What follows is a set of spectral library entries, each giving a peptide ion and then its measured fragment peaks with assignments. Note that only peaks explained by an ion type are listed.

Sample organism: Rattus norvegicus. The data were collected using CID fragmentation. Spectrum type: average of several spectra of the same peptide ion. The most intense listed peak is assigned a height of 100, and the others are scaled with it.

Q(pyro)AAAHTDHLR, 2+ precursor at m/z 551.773
288.200 23 y2
389.700 30 y6++
425.267 100 y3
462.200 48 b5
542.767 42 precursor-H2O++
563.267 28 b6
641.333 91 y5
678.300 35 b7
778.400 55 y6
815.367 24 b8
Est. probability: 99%